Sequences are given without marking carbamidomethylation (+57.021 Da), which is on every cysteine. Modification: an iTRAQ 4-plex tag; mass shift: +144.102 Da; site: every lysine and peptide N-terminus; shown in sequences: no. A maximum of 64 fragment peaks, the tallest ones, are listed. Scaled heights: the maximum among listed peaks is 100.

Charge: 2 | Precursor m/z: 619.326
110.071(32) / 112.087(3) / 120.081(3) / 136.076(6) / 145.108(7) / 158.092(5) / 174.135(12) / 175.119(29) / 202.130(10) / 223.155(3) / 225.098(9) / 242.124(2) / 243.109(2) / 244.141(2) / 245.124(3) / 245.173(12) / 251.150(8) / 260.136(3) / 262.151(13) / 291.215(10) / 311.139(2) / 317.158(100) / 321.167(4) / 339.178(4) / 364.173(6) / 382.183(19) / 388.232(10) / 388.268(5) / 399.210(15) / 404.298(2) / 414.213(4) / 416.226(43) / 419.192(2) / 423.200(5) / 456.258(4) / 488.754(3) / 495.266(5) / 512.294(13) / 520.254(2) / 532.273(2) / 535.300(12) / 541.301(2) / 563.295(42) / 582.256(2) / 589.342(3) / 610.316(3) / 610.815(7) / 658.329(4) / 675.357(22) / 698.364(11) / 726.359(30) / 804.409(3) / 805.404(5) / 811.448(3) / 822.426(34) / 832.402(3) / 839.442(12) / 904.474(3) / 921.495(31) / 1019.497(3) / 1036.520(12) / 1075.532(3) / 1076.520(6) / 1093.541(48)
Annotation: 110.071 Imm-H, 112.087 Imm-R-NH3, 120.081 Imm-F, 136.076 Imm-Y, 145.108 intact tag, 158.092 y1-NH3, 174.135 a1, 175.119 y1, 202.130 b1, 223.155 int. LH-CO, 225.098 int. HS, 244.141 y2-H2O, 245.124 y2-NH3, 251.150 int. LH, 262.151 y2, 311.139 int. FY, 317.158 b2, 382.183 y3-NH3, 388.232 a3, 399.210 y3, 414.213 int. YLH, 416.226 b3, 488.754 b7++, 495.266 y4-NH3, 512.294 y4, 532.273 b8++, 535.300 a4, 563.295 b4, 610.316 precursor-H2O++, 610.815 precursor-NH3++, 658.329 y5-NH3, 675.357 y5, 698.364 a5, 726.359 b5, 804.409 y6-H2O, 805.404 y6-NH3, 811.448 a6, 822.426 y6, 839.442 b6, 904.474 y7-NH3, 921.495 y7, 1019.497 y8-NH3, 1036.520 y8
Ranked matches: {"GDVFYLHSR": "secure"}
Modifications: only the fixed ones | Elemental formula: C54[13C]3H84N15[15N]O15 | Intensity explained: 82% | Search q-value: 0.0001 | Observed mass: 1236.637 Da | Peptide ends: one end was not made by the enzyme | Order taken from the database: none

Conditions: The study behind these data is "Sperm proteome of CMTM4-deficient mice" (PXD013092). Organism of origin: Mus musculus. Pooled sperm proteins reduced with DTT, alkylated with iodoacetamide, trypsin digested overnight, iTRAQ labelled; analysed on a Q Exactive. For digestion, trypsin was used. Source instrument: Q Exactive.